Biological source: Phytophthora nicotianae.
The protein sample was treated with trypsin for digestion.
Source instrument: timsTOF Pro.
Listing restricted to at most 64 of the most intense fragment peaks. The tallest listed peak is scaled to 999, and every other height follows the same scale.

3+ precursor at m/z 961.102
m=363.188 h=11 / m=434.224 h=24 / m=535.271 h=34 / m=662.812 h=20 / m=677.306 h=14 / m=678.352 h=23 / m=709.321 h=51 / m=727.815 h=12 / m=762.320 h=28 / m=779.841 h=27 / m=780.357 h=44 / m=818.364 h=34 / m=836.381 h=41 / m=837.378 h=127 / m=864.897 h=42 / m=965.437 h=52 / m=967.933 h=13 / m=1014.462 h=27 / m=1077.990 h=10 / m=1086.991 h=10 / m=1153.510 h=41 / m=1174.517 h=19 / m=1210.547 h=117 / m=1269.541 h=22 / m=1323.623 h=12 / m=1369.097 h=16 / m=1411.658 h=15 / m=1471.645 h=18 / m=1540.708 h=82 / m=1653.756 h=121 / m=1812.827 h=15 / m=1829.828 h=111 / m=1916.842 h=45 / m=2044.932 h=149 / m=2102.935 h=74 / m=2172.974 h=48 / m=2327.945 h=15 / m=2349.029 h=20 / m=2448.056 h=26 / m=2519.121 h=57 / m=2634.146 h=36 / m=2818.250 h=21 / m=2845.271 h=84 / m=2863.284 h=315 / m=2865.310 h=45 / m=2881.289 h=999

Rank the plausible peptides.
KYTDGIC[+57.0215]GSGETTTSLGTSQGAC[+71.0371]TADTK
ID confidence: probable

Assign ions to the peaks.
y3 at 363.188, y4 at 434.224, y5 at 535.271, y6 at 709.321, y7 at 780.357, y8 at 837.378, y9 at 965.437, y11 at 1153.510, y12 at 1210.547, y13 at 1323.623, b6 at 678.352, b12 at 1269.541, b14 at 1471.645, b15++ at 779.841, b16++ at 836.381, b17++ at 864.897, b18 at 1829.828, b19 at 1916.842, b20 at 2044.932, b22 at 2172.974, b22++ at 1086.991, b24 at 2448.056, b25 at 2519.121, b26 at 2634.146, b14-NH3++ at 727.815, b16-H2O at 1653.756, b20-NH3++ at 1014.462, b22-H2O++ at 1077.990, prec at 2881.289

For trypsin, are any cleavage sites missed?
1 in total, after K1.